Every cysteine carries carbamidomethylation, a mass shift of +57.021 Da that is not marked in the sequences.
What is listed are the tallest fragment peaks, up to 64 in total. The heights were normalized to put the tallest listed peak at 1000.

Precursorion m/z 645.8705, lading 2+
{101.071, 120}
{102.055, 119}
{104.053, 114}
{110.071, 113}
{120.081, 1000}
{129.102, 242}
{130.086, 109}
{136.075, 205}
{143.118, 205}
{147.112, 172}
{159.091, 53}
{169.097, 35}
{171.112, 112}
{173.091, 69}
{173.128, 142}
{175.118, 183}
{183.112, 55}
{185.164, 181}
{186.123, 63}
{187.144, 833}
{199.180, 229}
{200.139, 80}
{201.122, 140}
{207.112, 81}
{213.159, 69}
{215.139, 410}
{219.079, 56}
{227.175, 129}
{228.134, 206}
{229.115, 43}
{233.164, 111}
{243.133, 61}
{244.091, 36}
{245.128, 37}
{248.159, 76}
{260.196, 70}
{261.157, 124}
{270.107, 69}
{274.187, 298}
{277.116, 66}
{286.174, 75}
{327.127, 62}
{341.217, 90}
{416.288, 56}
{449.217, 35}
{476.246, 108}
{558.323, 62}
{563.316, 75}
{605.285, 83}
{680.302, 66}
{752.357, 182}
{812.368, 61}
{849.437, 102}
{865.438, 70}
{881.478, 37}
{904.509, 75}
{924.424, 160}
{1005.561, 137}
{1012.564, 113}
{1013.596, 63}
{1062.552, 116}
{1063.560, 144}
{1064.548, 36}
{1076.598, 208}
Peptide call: TLATDLLM(+15.99)GVLK - 99%
Modified residues: oxidation on M8 | Chemical formula: C57H103N13O18S | Calculated mass: 1289.7265 Da | Bond coverage: 7 of 11 | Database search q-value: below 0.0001
Fragment assignments:
  104.053 imm. M
  129.102 y1-H2O
  130.086 y1-NH3
  147.112 y1
  187.144 a2
  215.139 b2
  260.196 y2
  286.174 b3
  416.288 y4
  563.316 y5
  904.509 y8
  1005.561 y9
  1076.598 y10

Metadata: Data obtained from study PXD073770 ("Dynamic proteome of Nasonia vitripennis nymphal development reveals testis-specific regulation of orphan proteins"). The specimen is from Nasonia vitripennis. Proteolysis: trypsin. Recorded on Q Exactive HF.